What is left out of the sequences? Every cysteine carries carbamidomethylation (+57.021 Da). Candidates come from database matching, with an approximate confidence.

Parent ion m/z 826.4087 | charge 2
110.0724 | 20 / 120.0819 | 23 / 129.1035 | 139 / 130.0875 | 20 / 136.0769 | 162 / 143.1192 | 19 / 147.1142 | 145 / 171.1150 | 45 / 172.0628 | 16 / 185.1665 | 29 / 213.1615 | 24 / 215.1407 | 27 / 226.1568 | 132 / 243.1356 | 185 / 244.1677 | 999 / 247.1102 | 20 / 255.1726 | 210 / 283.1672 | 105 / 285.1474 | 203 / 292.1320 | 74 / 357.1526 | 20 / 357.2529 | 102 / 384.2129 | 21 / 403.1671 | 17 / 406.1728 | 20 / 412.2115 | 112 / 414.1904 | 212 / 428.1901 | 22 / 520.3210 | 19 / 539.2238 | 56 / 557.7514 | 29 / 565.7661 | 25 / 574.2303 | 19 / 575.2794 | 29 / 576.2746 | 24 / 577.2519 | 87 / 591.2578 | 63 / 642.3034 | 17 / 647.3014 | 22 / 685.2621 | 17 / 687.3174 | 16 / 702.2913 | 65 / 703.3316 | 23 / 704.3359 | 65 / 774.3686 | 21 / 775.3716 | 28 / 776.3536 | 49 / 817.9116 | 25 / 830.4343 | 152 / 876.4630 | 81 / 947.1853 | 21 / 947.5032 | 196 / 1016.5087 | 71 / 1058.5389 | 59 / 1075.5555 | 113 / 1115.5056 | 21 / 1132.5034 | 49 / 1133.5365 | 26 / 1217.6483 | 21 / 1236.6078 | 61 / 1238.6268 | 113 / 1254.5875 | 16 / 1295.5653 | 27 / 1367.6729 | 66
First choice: (ac)-ELEYQANNQYIPK
Reliability: 99%
Modified residues: acetylation on the N-terminus
Elemental formula: C74H110N18O25
Calculated mass: 1650.7890 Da
Precursor mass error: +8.4 ppm
Share of listed intensity explained: 68%
Taxon: Homo sapiens
Stretches of unproven order: N7-Q9
Peaks accounted for: 244.17 y2, 414.19 b3, 285.15 b2, 947.50 y8, 243.14 internal-LE, 136.08 Y immonium, 147.11 y1, 129.10 y1-H2O, 226.16 y2-H2O, 1238.63 y10, 1075.56 y9, 357.25 y3, 577.25 b4, 876.46 y7, 292.13 internal-YQ, 1367.67 y11, 1058.54 y9-NH3, 776.35 b6, 1132.50 b9, 1295.57 b10, 215.14 internal-LE-CO, 428.19 internal-QANN, 130.09 y1-NH3, 357.15 internal-NNQ, 406.17 internal-NQY, 520.32 y4, 172.06 b1

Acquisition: Sampled organism(s): Homo sapiens. Digestion: trypsin. MS2 fragmentation method: HCD.